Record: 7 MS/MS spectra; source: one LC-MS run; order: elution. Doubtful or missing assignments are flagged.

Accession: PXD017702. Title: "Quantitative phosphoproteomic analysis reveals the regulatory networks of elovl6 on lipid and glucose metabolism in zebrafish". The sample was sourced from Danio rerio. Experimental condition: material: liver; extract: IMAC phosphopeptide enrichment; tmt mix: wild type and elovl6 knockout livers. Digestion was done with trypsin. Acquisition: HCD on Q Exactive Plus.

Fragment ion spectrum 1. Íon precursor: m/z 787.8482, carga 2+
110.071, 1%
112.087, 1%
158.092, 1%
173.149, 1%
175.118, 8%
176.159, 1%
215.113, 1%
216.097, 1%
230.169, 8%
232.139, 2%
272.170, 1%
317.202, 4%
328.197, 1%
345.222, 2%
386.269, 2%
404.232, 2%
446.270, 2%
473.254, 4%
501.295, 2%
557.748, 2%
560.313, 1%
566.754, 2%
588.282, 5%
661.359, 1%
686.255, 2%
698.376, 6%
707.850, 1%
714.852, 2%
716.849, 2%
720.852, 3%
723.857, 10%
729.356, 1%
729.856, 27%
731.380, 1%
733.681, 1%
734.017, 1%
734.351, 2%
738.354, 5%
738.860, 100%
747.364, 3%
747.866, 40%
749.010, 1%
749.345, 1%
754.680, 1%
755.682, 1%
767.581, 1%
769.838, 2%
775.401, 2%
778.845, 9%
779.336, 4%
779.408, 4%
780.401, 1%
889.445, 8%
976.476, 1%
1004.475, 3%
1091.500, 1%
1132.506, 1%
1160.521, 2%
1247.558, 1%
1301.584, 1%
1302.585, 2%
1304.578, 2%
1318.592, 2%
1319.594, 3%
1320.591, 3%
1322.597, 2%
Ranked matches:
1. (+229.16)-SSS(+79.97)DNNTNTLGR 0.65
2. (+229.16)-SS(+79.97)SDNNTNTLGR 0.30
Same sequence; the site is what is uncertain.
Matched peaks for the first candidate: 112.087 imm. R-NH3, 158.092 y1-NH3, 175.118 y1, 215.113 y2-NH3, 216.097 internal NT, 230.169 intact tag, 232.139 y2, 317.202 b1, 328.197 y3-NH3, 345.222 y3, 404.232 b2, 446.270 y4, 473.254 b3-H3PO4, 560.313 y5, 588.282 b4-H3PO4, 661.359 y6, 686.255 b4, 738.860 p-H3PO4 2+, 775.401 y7, 778.845 p-H2O 2+, 779.336 p-NH3 2+, 889.445 y8, 1004.475 y9, 1132.506 b9-H3PO4, 1160.521 y11-H3PO4

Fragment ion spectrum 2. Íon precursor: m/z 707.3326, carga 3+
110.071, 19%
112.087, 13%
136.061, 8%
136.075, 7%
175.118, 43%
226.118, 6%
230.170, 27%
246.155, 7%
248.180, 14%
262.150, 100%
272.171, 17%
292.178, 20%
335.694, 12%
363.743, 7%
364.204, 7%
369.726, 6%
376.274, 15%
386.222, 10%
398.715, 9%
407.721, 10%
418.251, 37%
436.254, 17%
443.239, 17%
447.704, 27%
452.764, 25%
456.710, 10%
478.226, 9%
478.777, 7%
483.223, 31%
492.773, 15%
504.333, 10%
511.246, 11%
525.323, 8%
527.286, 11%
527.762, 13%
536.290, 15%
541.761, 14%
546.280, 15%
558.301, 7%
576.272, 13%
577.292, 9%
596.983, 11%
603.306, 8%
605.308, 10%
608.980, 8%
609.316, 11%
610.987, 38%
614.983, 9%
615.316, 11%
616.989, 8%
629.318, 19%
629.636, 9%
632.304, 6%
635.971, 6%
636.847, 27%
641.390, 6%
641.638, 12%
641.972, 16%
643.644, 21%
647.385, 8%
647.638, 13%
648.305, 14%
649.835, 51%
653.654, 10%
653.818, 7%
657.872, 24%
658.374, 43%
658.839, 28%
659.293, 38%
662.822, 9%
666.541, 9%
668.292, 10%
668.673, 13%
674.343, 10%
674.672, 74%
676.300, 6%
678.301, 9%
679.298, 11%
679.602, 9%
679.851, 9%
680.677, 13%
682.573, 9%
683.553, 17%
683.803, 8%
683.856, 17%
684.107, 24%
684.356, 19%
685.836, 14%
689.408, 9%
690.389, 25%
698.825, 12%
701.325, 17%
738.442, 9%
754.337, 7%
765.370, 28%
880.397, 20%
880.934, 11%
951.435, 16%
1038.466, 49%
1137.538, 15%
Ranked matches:
1. (+229.16)-RQS(+79.97)SGSAVSAN(+0.98)STVTDSR 0.90
PTMs: a TMT 6/10/11-plex tag on the N-terminus, phosphorylation on S3 and deamidation on N11 | Calculated mass: 2118.9746 Da
Matched peaks: 112.087 imm. R-NH3, 175.118 y1, 230.170 intact tag, 262.150 y2, 292.178 b3-H3PO4 2+, 335.694 b4-H3PO4 2+, 364.204 b5-H3PO4 2+, 407.721 b6-H3PO4 2+, 443.239 b7-H3PO4 2+, 447.704 b6-H2O 2+, 456.710 b6 2+, 478.226 y4, 483.223 b7-H2O 2+, 492.773 b8-H3PO4 2+, 536.290 b9-H3PO4 2+, 541.761 b8 2+, 576.272 b9-H2O 2+, 577.292 y5, 629.318 b11-H3PO4 2+, 648.305 y13 2+, 674.672 p-H3PO4 3+, 701.325 p-H2O 3+, 765.370 y7, 880.397 y8, 880.934 b16-H3PO4 2+, 951.435 y9, 1038.466 y10, 1137.538 y11

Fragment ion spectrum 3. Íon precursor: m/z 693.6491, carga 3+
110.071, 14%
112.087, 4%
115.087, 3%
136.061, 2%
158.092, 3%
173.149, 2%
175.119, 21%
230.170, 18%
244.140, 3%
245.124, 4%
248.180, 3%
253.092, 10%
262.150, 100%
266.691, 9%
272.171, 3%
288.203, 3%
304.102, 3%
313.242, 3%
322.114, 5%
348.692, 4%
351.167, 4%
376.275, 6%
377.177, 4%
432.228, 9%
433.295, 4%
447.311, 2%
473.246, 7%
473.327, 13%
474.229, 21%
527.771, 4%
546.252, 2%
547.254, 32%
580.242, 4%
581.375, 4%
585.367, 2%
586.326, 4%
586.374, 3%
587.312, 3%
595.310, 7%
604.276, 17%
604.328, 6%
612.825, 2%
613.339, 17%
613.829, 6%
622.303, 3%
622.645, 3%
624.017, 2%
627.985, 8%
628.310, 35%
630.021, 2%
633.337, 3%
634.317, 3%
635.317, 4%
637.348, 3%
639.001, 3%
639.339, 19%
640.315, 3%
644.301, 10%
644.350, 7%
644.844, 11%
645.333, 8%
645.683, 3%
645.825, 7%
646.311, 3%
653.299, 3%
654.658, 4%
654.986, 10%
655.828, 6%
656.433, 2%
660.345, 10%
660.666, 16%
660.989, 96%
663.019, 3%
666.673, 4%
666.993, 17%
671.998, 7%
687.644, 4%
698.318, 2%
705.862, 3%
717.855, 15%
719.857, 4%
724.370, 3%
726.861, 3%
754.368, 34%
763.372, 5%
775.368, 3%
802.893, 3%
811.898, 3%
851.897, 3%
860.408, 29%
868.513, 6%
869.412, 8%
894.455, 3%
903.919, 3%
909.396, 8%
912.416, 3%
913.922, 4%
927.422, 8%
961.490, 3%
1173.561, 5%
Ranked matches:
1. (+229.16)-SDDGPPELNRQS(+79.97)PN(+0.98)SR 0.90
PTMs: a TMT 6/10/11-plex tag on the N-terminus, phosphorylation on S12 and deamidation on N14 | Calculated mass: 2077.9269 Da
Matched peaks: 112.087 imm. R-NH3, 158.092 y1-NH3, 175.119 y1, 230.170 intact tag, 244.140 y2-H2O, 245.124 y2-NH3, 262.150 y2, 377.177 y3, 432.228 b2, 474.229 y4, 527.771 y9-H3PO4 2+, 547.254 b3, 604.276 b4, 655.828 b10 2+, 660.989 p-H3PO4 3+, 687.644 p-H2O 3+, 717.855 y13-H3PO4 2+, 719.857 b11 2+, 754.368 b12-H3PO4 2+, 775.368 y14-H3PO4 2+, 802.893 b13-H3PO4 2+, 860.408 b14-H3PO4 2+, 903.919 b15-H3PO4 2+, 909.396 b14 2+, 927.422 b7

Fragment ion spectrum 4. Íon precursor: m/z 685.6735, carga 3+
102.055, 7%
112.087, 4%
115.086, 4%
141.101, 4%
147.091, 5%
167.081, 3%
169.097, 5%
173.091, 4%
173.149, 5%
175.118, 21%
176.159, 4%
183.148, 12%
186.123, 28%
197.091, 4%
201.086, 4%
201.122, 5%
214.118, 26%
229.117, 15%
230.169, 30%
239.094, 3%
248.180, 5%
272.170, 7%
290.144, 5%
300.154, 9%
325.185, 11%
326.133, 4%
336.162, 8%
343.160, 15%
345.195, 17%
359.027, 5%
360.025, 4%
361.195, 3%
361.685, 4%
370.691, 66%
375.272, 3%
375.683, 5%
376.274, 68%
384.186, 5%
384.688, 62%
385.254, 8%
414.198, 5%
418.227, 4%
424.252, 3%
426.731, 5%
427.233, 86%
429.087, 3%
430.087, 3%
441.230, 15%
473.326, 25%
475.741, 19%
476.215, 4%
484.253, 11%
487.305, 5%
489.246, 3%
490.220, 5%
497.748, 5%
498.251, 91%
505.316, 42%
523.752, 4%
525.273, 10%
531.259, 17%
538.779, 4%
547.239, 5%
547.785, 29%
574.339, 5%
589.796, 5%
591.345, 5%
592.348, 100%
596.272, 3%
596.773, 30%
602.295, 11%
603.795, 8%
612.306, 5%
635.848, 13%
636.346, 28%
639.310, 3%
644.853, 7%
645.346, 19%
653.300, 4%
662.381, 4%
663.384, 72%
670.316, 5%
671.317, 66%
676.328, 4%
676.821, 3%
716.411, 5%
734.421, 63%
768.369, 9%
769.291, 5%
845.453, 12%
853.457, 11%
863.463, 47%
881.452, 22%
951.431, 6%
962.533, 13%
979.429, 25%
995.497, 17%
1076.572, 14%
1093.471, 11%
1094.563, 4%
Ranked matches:
1. (+229.16)-N(+0.98)GEAS(+79.97)PINVEAASEK(+229.16) 0.90
PTMs: a TMT 6/10/11-plex tag on the N-terminus, deamidation on N1, phosphorylation on S5 and a TMT 6/10/11-plex tag on K15 | Calculated mass: 2053.9975 Da
Matched peaks: 102.055 imm. E, 173.091 internal EA-CO, 186.123 internal NV-CO, 201.086 internal EA, 201.122 internal VE-CO, 214.118 internal NV, 229.117 internal VE, 230.169 intact tag, 300.154 internal VEA, 325.185 internal PIN, 343.160 internal NVE, 345.195 b1, 376.274 y1, 414.198 internal NVEA, 424.252 internal PINV, 487.305 y2-H2O, 505.316 y2, 531.259 b3, 574.339 y3-H2O, 592.348 y3, 602.295 b4, 663.384 y4, 671.317 b5-H3PO4, 716.411 y5-H2O, 734.421 y5, 768.369 b6-H3PO4, 769.291 b5, 845.453 y6-H2O, 863.463 y6, 881.452 b7-H3PO4, 951.431 a7, 962.533 y7, 979.429 b7, 995.497 b8-H3PO4, 1076.572 y8, 1093.471 b8, 1094.563 b9-H3PO4

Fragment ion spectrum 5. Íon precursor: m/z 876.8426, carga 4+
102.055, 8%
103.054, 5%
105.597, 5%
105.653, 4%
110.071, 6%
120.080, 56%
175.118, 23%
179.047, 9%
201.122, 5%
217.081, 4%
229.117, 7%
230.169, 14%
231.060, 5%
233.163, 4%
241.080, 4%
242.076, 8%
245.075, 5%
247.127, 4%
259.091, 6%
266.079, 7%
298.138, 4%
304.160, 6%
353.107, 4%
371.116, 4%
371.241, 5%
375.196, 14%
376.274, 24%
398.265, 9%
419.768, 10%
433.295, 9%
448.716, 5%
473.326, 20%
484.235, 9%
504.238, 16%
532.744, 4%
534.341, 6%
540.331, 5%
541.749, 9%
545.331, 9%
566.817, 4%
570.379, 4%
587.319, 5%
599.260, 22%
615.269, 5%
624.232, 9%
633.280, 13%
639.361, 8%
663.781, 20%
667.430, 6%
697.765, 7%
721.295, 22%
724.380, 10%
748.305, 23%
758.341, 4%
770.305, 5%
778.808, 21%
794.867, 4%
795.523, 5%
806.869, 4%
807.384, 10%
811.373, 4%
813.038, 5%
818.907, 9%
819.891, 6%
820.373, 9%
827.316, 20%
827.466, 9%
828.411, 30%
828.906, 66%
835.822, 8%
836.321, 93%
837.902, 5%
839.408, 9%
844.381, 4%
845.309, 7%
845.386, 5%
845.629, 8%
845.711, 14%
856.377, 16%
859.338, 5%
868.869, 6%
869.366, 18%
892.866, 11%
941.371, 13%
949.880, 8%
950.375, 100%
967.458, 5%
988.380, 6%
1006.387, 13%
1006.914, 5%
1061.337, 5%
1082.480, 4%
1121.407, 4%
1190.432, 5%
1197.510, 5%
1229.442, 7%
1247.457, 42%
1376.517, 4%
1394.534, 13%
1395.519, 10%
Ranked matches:
1. (+229.16)-VEEHN(+0.98)GADDEDDDIDLFGS(+79.97)DEEDEEAER 0.90
PTMs: a TMT 6/10/11-plex tag on the N-terminus, deamidation on N5 and phosphorylation on S19 | Calculated mass: 3503.3372 Da
Matched peaks: 102.055 imm. E, 110.071 imm. H, 120.080 imm. F, 175.118 y1, 201.122 internal DI-CO, 217.081 internal DE-CO, 229.117 internal DI, 230.169 intact tag, 231.060 internal DD, 241.080 internal EE-H2O, 245.075 internal DE, 259.091 internal EE, 304.160 y2, 375.196 y3, 448.716 b6 2+, 484.235 b7 2+, 504.238 y4, 532.744 b8-H2O 2+, 541.749 b8 2+, 587.319 b3, 599.260 b9 2+, 615.269 y5-H2O, 624.232 y11-H3PO4 2+, 633.280 y5, 663.781 b10 2+, 697.765 y12-H3PO4 2+, 721.295 b11 2+, 724.380 b4, 748.305 y6, 778.808 b12 2+, 827.316 b13-H2O 2+, 836.321 b13 2+, 839.408 b5, 859.338 y7-H2O, 892.866 b14 2+, 941.371 b15-H2O 2+, 950.375 b15 2+, 967.458 b7, 988.380 y8-H2O, 1006.387 y8, 1006.914 b16 2+, 1082.480 b8, 1121.407 y9, 1190.432 y10-H3PO4, 1197.510 b9, 1247.457 y11-H3PO4, 1394.534 y12-H3PO4

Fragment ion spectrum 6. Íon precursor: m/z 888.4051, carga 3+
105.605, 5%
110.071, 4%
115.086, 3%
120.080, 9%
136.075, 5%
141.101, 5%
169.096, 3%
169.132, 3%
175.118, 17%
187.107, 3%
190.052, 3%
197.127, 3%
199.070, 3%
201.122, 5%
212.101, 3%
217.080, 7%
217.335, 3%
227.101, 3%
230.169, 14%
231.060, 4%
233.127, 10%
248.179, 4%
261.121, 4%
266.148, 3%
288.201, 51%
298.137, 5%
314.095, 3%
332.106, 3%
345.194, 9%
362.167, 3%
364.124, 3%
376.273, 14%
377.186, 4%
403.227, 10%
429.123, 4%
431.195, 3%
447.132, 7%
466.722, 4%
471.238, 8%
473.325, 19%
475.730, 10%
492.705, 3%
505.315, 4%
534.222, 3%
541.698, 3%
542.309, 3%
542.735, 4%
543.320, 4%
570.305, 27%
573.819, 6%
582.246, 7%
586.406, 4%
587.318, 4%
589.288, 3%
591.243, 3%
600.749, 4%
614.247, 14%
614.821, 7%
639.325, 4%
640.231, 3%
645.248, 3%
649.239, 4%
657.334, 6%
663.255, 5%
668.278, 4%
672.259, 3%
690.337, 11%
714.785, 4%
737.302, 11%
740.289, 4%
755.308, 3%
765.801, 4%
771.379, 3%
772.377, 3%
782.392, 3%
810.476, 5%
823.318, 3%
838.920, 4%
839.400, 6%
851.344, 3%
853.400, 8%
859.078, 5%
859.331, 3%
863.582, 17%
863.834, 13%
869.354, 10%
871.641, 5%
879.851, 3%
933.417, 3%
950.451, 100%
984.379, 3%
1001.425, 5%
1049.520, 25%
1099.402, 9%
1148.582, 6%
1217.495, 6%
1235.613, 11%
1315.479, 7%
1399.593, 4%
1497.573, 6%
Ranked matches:
1. (+229.16)-N(+0.98)GS(+79.97)VSNNDTDLSVVPYTADDIR as its M+1 isotope 0.90
PTMs: a TMT 6/10/11-plex tag on the N-terminus, deamidation on N1 and phosphorylation on S3 | Calculated mass: 2661.2010 Da
Matched peaks: 136.075 imm. Y, 169.096 internal VS-H2O, 169.132 internal VP-CO, 175.118 y1, 187.107 internal VS, 197.127 internal VP, 199.070 internal DT-H2O, 201.122 internal LS, 217.080 internal DT, 230.169 intact tag, 231.060 internal DD, 233.127 internal PY-CO, 261.121 internal PY, 288.201 y2, 314.095 internal DTD-H2O, 332.106 internal DTD, 345.194 b1, 362.167 internal PYT, 403.227 y3, 466.722 y8-H2O 2+, 471.238 b3-H3PO4, 475.730 y8 2+, 570.305 b4-H3PO4, 589.288 y5, 657.334 b5-H3PO4, 663.255 internal PYTADD, 668.278 b4, 690.337 y6, 737.302 b5-H2O, 755.308 b5, 771.379 b6-H3PO4, 772.377 b6-H3PO4 isotope, 851.344 b6-H2O, 853.400 y7, 869.354 b6, 933.417 y8-NH3, 950.451 y8, 1049.520 y9, 1148.582 y10, 1235.613 y11, 1497.573 b12-NH3

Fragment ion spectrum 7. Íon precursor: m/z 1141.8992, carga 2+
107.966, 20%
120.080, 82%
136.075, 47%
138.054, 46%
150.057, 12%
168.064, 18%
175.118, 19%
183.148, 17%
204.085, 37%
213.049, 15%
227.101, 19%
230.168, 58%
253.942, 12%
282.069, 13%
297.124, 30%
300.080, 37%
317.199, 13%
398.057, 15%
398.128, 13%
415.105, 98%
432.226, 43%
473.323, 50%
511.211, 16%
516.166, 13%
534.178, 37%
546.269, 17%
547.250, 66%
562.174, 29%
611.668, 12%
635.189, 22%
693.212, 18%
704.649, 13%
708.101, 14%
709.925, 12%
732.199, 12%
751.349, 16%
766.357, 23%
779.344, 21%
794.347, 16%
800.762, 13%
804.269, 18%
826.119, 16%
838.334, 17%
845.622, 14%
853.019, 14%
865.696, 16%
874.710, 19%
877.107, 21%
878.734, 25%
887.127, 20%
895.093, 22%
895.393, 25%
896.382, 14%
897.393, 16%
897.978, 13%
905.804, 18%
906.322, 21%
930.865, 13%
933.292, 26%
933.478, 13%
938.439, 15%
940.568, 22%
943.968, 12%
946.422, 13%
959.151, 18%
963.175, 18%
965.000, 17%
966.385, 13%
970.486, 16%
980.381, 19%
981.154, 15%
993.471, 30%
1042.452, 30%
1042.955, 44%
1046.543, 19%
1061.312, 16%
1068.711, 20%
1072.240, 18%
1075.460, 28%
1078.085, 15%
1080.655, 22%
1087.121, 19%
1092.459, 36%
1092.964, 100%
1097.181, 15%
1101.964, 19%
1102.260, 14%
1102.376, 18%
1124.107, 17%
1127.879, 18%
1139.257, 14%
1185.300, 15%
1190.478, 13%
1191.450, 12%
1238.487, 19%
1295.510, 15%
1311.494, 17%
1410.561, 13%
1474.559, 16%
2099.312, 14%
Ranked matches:
1. (+229.16)-SDNM(+15.99)TTNEDGYDS(+79.97)DDFM as its M+1 isotope 0.35
Matched peaks: 120.080 imm. F, 136.075 imm. Y, 150.057 y1, 230.168 intact tag, 297.124 y2, 317.199 b1, 432.226 b2, 546.269 b3, 766.357 a5, 794.347 b5, 895.393 b6